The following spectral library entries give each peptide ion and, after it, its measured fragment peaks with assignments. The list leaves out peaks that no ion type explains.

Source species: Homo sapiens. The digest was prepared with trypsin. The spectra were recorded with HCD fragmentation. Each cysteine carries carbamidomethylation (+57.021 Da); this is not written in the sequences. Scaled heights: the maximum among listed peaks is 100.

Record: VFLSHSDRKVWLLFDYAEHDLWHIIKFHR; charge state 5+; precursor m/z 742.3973
-----
219.149	100 a2
700.427	74 y5
247.144	74 b2
120.081	67 immonium F
110.072	54 immonium H
587.342	53 y4
175.119	36 y1
459.246	35 y3
816.432	33 y12²⁺ iso1
751.412	30 y11²⁺
622.326	29 y14³⁺
136.076	29 immonium Y
722.984	24 y28⁵⁺ iso2
813.513	24 y6
922.496	22 b15²⁺
693.369	22 b17³⁺
722.783	21 y28⁵⁺ iso1
682.883	20 y10²⁺
815.935	19 y12²⁺
1064.034	19 y16²⁺
723.186	19 y28⁵⁺ iso3
851.453	18 y13²⁺
501.277	18 y11³⁺
990.500	18 y15²⁺
933.485	17 y14²⁺ iso1
159.092	17 immonium W
407.258	15 y6²⁺
1121.075	15 y17²⁺ iso1
585.325	15 b10²⁺
475.789	14 y7²⁺
950.570	13 y7
932.980	13 y14²⁺
535.792	12 b9²⁺
225.099	11 internal SH
272.176	11 internal WL-CO
735.409	11 b12²⁺ iso1
568.827	11 y8²⁺
734.909	10 b12²⁺
625.372	10 y9²⁺
312.178	10 y2
1120.577	10 y17²⁺
791.451	9 b13²⁺
300.171	9 internal WL
820.412	9 b20³⁺
360.228	8 b3
722.582	8 y28⁵⁺
350.716	7 y5²⁺
253.093	7 internal HD
709.691	7 y16³⁺
671.354	7 b6
1136.649	7 y8
567.972	7 y13³⁺
615.335	6 b15³⁺
747.386	6 y17³⁺
-----
ID confidence: 99%

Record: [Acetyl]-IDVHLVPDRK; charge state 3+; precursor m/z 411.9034
-----
515.294	100 y4
128.107	56 a1
507.257	52 b4
110.071	48 immonium H
614.363	25 y5
727.449	19 y6
432.756	19 y7²⁺
352.162	18 internal DVH
254.132	15 b4²⁺
539.805	14 y9²⁺
310.675	12 b5²⁺
303.214	12 y2
258.151	10 y4²⁺
620.342	10 b5
465.245	8 internal DVHL
479.262	7 a4
237.135	7 internal VH
271.129	7 b2
498.269	5 y4-NH3
350.219	5 internal VHL
251.151	5 internal HL
418.243	4 y3
489.247	4 b4-H2O
482.292	3 y8²⁺
223.156	3 internal HL-CO
497.288	3 y4-H2O
864.508	2 y7
592.348	2 a5
209.140	2 internal VH-CO
286.185	2 y2-NH3
129.103	2 y1-H2O
597.337	1 y5-NH3
147.111	1 y1
307.689	1 y5²⁺
401.212	1 y3-NH3
-----
ID confidence: 99%

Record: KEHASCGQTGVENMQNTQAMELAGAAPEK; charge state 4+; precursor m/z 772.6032
-----
373.207	100 y3
572.303	96 y6
643.343	68 y7
444.245	44 y4
756.424	40 y8
1166.491	34 b21²⁺
1036.452	33 b19²⁺
885.469	30 y9
1087.546	29 y11
1016.500	29 y10
691.297	24 b19³⁺
765.324	23 b14²⁺
625.268	21 b17³⁺ iso1
227.101	20 internal PE
528.728	17 b10²⁺
886.361	17 b16²⁺
515.284	15 y5
1101.973	15 b20²⁺
624.936	14 b17³⁺
829.358	14 b15²⁺
898.398	13 b8
1001.430	9 b18²⁺ iso1
699.808	9 b13²⁺
578.258	9 b11²⁺
1284.571	9 b12
258.143	8 b2
928.388	7 b17-NH3²⁺
927.905	7 b17-H2O²⁺
999.422	7 b9
466.240	7 b4
642.785	7 b12²⁺
261.088	7 internal ME
1027.934	7 b19-NH3²⁺
1000.924	6 b18²⁺
449.693	6 b8²⁺
230.112	6 internal QT
936.900	5 b17²⁺
355.195	5 y3-H2O
216.099	5 internal NT
500.215	5 b9²⁺
520.226	5 b10-NH3²⁺
-----
ID confidence: 99%

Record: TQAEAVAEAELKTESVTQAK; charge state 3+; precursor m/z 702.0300
-----
937.987	100 y18²⁺
230.113	96 b2
837.944	37 y16²⁺
863.444	36 y8
902.971	36 y17²⁺ iso1
753.400	32 y14²⁺ iso1
752.896	29 y14²⁺
991.545	27 y9
902.471	26 y17²⁺
802.431	26 y15²⁺
301.150	24 b3
129.102	23 y1-H2O
272.124	23 internal AEA
652.858	15 y12²⁺
371.194	14 internal AEAV
1104.628	14 y10
218.151	14 y2
633.361	13 y6
147.113	13 y1
1504.806	12 y14
1304.696	11 y12
212.101	9 b2-H2O
993.518	6 y19-NH3²⁺
717.374	6 y13²⁺
1233.675	6 y11
1639.802	5 b16-H2O
771.355	4 b15-NH3²⁺
283.141	4 b3-H2O
201.124	4 y2-NH3
202.119	4 a2
329.183	3 y3-NH3
412.181	3 b4-H2O
413.168	3 b4-NH3
130.087	3 y1-NH3
-----
ID confidence: 99%